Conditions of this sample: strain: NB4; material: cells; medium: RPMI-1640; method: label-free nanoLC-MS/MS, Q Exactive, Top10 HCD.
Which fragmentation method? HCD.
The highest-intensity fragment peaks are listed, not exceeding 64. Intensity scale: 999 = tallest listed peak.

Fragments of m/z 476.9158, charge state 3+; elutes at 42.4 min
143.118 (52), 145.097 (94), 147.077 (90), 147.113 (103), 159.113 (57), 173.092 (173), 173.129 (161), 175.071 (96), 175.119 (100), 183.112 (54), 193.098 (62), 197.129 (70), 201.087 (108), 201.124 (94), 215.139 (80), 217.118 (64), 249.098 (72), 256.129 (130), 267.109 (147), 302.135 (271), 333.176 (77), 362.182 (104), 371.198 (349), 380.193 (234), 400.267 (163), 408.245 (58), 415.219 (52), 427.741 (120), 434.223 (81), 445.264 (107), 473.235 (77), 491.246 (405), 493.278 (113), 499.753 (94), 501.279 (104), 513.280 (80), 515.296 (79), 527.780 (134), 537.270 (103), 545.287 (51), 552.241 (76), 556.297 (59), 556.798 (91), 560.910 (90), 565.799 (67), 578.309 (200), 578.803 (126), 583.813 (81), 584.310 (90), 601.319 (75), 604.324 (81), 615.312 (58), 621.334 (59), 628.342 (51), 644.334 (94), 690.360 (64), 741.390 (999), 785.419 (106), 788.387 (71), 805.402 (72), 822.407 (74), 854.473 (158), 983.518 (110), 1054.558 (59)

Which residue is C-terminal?
Arginine, symbol R.

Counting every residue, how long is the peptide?
Residues: 13.

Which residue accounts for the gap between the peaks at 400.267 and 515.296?
The observed gap, 115.029, agrees with the residue mass of aspartate (D), 115.027.

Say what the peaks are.
175.119 = y1, 400.267 = y3, 515.296 = y4, 644.334 = y5, 741.390 = y6, 371.198 = y6++, 854.473 = y7, 427.741 = y7++, 983.518 = y8, 1054.558 = y9, 527.780 = y9++, 578.309 = y10++, 175.071 = b2, 256.129 = b3-H2O, 147.077 = a2, 302.135 = internal TAE, 415.219 = internal TAEL

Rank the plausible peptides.
1. SSVTAELPEDKPR: 0.99

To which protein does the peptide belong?
Queuine tRNA-ribosyltransferase accessory subunit 2 (QTRT2, Q9H974), residues 237 to 249.